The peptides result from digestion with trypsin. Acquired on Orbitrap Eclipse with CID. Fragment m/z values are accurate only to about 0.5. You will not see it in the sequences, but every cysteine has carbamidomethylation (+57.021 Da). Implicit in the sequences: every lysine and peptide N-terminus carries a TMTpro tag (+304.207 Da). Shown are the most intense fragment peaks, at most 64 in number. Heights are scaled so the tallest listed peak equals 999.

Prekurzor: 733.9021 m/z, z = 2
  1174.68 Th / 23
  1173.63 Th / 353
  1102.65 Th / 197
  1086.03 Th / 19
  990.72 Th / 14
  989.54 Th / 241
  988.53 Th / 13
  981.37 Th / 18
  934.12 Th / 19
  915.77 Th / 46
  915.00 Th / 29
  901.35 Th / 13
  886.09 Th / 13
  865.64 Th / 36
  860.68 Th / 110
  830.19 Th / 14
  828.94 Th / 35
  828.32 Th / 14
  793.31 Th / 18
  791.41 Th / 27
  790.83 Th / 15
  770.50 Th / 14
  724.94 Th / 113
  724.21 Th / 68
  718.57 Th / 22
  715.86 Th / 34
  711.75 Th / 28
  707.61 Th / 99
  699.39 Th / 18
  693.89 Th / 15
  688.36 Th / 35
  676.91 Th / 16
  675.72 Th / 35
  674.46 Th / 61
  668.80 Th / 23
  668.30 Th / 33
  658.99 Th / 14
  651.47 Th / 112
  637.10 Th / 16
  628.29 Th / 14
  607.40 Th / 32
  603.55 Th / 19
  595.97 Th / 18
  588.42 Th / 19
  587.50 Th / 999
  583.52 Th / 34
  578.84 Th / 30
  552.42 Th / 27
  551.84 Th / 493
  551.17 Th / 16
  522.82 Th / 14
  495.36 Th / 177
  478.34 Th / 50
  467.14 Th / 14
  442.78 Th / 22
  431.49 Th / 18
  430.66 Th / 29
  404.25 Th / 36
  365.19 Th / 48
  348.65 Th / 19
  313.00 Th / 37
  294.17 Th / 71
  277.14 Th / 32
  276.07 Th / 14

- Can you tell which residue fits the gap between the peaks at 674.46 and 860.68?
  The match is tryptophan (W): gap 186.22, residue mass 186.08.

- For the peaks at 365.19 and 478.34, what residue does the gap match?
  The spacing of 113.15 matches leucine or isoleucine (L/I), whose residue mass is 113.08.

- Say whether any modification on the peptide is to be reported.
  None.

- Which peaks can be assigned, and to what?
  y2 +QF	294.17
y3 +A	365.19
y4 +L	478.34
y5 +E	607.40
b1 +V	404.25
b4 +AQA	674.46
b5 +W	860.68
b6 +E	989.54
b7 +L	1102.65
b8 +A	1173.63
y2-NH3	277.14
precursor-H2O(2+)	724.94
b6 isotope	990.72
b8 isotope	1174.68

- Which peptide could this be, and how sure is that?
  VAQAWELAQF
Conf.: 99%

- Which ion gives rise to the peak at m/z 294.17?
  The ion at m/z 294.17 is y2, corresponding to the last 2 residues (QF), charge 1+.